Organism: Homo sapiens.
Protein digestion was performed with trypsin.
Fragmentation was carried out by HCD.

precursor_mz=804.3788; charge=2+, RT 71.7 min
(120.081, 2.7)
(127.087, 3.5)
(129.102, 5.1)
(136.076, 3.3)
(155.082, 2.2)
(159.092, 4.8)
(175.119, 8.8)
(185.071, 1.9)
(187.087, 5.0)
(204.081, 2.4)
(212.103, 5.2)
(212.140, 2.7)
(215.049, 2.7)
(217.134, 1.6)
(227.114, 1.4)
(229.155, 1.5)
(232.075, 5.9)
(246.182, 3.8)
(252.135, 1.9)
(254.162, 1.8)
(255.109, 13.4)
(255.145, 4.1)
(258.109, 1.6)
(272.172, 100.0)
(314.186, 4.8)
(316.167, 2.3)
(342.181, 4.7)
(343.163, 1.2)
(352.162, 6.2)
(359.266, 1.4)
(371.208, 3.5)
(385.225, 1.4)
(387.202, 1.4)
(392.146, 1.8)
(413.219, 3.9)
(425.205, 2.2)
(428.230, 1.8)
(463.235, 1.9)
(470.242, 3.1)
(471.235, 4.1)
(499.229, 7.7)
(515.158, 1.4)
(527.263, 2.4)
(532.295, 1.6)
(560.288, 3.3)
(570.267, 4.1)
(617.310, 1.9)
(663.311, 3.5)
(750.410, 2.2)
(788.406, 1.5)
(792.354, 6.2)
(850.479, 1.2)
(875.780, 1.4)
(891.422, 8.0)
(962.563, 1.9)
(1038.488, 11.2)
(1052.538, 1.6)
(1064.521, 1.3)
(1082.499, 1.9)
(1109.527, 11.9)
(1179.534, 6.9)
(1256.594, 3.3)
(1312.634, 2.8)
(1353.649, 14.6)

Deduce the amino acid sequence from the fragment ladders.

Converting the precursor at m/z 804.3788 (2+) to neutral mass gives 1606.743 Da.

y series, reading in from the C-terminus, initial value water plus a proton (19.018):
y1 175.119: +156.101 = R
y2 272.172: +97.053 = P
y3 387.202: +115.030 = D
y5 663.311: +276.109 = possibly E + F (order not shown)
y6 792.354: +129.043 = E
y7 891.422: +99.068 = V
y8 1038.488: +147.066 = F
y9 1109.527: +71.039 = A
y10 1256.594: +147.067 = F
y11 1353.649: +97.055 = P
Gap from the last y ion to MH+: 254.10 = an unresolved gap

b ladder from the N-terminus, baseline proton = 1.007:
b? 255.109: +254.102 = an unresolved gap
b? 352.162: +97.053 = P
b? 499.229: +147.067 = F
b? 570.267: +71.038 = A

Partial sequence: (254.102 Da)PFAFVE(276.109 Da)DPR.

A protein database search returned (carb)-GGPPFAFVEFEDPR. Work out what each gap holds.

The gap of 254.102 is (carb)-GGP, calculated 254.102.
The gap of 276.109 is FE, calculated 276.111.
The whole peptide comes to 1606.742 Da, against 1606.743 measured.

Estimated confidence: 99%
Fragment matches:
175.119 y1
272.172 y2
387.202 y3
663.311 y5
792.354 y6
891.422 y7
1038.488 y8
1109.527 y9
1256.594 y10
1353.649 y11
255.109 b3
352.162 b4
499.229 b5
570.267 b6
254.162 y2-H2O
255.145 y2-NH3
227.114 a3
471.235 a5
127.087 GP-CO internal
155.082 GP internal
252.135 GPP internal
316.167 PFA internal
342.181 PPF internal
392.146 FED internal
413.219 PPFA internal
463.235 PFAF internal
560.288 PPFAF internal
120.081 immonium F